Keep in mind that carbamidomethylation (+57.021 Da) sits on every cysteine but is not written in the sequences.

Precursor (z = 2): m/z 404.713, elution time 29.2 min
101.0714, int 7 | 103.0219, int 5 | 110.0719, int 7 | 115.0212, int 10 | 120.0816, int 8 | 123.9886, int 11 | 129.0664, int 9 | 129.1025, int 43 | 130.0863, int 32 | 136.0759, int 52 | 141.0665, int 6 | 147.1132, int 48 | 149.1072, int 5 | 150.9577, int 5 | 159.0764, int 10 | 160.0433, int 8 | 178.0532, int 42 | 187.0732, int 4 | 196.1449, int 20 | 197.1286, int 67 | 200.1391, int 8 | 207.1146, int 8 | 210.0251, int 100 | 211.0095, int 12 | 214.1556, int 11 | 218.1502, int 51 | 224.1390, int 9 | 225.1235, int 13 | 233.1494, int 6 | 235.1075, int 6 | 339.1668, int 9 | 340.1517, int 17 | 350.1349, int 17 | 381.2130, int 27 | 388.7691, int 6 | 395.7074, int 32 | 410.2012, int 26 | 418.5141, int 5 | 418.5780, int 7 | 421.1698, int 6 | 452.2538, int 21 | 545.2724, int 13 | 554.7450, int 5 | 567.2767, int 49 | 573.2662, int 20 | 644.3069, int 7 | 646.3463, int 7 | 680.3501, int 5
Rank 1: QLDAYAK 0.99
Modified residues: none
Elemental formula: C36H57N9O12
Monoisotopic mass: 807.4127 Da
Share of listed intensity explained: 59%
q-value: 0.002
Measured neutral mass: 807.411 Da
Residues the ladder does not order: Q1-L2
Peak identities: 101.07: a1; 129.10: y1-H2O; 130.09: y1-NH3; 136.08: Y immonium; 147.11: y1; 159.08: int DA-CO; 187.07: int DA; 200.14: y2-H2O; 207.11: int AY-CO; 214.16: a2; 218.15: y2; 224.14: b2-H2O; 225.12: b2-NH3; 235.11: int AY; 339.17: b3-H2O; 340.15: b3-NH3; 350.13: int DAY; 381.21: y3; 395.71: parent-H2O++; 410.20: b4-H2O; 421.17: int DAYA; 452.25: y4; 567.28: y5; 573.27: b5-H2O; 644.31: b6-H2O

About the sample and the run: Proteins were proteolysed with trypsin. Spectra were acquired by HCD fragmentation; the instrument was Q Exactive.